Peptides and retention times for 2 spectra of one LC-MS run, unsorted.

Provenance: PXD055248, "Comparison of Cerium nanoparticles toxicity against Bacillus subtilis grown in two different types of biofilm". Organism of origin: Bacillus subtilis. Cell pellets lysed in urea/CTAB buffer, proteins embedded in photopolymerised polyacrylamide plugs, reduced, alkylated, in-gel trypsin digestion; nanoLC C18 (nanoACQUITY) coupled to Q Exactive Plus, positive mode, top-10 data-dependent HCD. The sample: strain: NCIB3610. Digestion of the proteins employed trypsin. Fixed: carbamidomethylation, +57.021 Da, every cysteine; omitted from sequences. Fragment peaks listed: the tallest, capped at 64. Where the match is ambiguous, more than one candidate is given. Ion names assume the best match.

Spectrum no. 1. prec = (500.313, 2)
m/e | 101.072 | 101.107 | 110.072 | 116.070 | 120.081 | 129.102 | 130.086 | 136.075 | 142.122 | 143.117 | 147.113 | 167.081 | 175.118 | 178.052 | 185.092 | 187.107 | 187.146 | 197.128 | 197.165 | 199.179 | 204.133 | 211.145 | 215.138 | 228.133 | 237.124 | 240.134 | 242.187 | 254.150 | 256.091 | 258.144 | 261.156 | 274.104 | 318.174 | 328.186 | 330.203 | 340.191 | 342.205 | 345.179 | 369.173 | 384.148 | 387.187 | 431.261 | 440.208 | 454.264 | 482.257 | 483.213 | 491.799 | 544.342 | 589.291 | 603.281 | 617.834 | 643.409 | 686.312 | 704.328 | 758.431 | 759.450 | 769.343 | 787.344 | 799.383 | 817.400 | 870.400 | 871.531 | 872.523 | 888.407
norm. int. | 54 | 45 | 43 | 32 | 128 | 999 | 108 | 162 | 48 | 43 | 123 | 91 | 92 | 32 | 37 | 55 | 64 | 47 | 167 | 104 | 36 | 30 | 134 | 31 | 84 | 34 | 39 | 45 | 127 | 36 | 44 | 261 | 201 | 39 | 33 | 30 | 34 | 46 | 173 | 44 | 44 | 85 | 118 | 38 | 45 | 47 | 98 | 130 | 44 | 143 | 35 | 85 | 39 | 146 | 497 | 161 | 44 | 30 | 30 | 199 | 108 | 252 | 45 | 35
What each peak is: 147.113 -> y1 +K, 204.133 -> y2 +G, 261.156 -> y3 +G, 318.174 -> y4 +G, 431.261 -> y5 +L, 544.342 -> y6 +L, 643.409 -> y7 +V, 758.431 -> y8 +D, 871.531 -> y9 +I, 242.187 -> b2 +KI, 129.102 -> y1-H2O, 130.086 -> y1-NH3, 187.107 -> y2-NH3, 340.191 -> b3-NH3, 101.107 -> a1, 491.799 -> p-NH3^2, 228.133 -> internal LGG, 328.186 -> internal IDV
Top candidate: KIDVLLGGGK
Probability correct: 99%
Eluted at 25.3 min

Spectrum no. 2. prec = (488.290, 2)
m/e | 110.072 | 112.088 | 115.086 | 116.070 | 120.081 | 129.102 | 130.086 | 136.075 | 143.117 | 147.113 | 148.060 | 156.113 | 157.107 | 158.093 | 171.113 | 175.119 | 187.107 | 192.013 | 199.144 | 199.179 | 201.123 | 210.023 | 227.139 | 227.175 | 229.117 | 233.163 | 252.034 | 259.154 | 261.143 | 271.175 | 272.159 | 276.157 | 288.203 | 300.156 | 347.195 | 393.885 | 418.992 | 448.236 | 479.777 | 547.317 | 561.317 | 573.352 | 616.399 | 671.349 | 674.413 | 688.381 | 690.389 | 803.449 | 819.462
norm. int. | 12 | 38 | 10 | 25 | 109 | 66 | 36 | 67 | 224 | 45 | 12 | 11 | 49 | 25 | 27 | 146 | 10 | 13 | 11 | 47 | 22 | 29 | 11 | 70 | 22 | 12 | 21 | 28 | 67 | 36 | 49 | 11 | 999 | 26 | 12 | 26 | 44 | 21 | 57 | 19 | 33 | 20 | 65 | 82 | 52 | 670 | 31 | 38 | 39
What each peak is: 175.119 -> y1 +R, 288.203 -> y2 +L, 819.462 -> y7, 573.352 -> b5, 688.381 -> b6 +D, 157.107 -> y1-H2O, 158.093 -> y1-NH3, 271.175 -> y2-NH3, 671.349 -> b6-NH3, 479.777 -> p-NH3^2, 143.117 -> internal IG-CO, 171.113 -> internal IG, 201.123 -> internal DL-CO, 229.117 -> internal DL, 112.088 -> immonium R-NH3, 120.081 -> immonium F
Top candidate: RFIGVDLR
Probability correct: 95%
Eluted at 28.3 min